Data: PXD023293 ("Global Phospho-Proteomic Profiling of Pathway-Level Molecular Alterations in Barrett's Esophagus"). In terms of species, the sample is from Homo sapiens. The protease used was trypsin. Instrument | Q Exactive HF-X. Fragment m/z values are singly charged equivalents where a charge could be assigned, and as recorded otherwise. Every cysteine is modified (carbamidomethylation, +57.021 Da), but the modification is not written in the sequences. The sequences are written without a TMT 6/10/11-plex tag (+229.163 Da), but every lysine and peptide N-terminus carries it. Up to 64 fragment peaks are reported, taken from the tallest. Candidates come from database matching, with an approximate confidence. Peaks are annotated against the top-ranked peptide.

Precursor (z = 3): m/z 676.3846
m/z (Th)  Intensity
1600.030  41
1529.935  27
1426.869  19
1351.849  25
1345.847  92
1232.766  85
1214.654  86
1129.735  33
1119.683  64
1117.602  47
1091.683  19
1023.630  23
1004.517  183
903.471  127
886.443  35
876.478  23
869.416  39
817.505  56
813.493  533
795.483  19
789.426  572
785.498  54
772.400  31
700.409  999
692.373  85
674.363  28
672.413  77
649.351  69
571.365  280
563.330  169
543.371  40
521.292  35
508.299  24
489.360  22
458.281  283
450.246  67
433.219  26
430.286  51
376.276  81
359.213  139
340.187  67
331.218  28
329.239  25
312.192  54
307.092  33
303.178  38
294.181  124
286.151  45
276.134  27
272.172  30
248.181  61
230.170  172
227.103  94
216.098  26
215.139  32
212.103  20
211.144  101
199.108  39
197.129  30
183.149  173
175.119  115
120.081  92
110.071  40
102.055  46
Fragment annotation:
mz,ion
102.055,imm(E)
120.081,imm(F)
175.119,y1
183.149,internal LP-CO
197.129,internal LT-H2O
199.108,internal PE-CO
211.144,internal LP
212.103,internal NP
215.139,internal LT
216.098,internal TN
227.103,internal PE
230.170,whole tag
276.134,internal FQ
286.151,y2-NH3
294.181,internal PLT-H2O
303.178,y2
312.192,internal PLT
331.218,a1
340.187,internal ELP
359.213,b1
430.286,a2
433.219,y3-NH3
450.246,y3
458.281,b2
543.371,a3
563.330,y4
571.365,b3
672.413,a4
674.363,y5-H2O
692.373,y5
700.409,b4
772.400,y6-NH3
785.498,a5
789.426,y6
795.483,b5-H2O
813.493,b5
886.443,y7-NH3
903.471,y7
1004.517,y8
1023.630,b7
1117.602,y9
1214.654,y10
Best match: EVIELPLTNPELFQR
Confidence in the match: near certain, 99%
Alternatives: nothing close
Mods: only the fixed ones
Calculated monoisotopic mass: 2026.1302 Da
Precursor mass error: +0.9 ppm
Intensity explained: 85%
Backbone bonds with an ion: 14 of 14
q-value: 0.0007
Organism: Homo sapiens
Order not fixed by the main ion series: none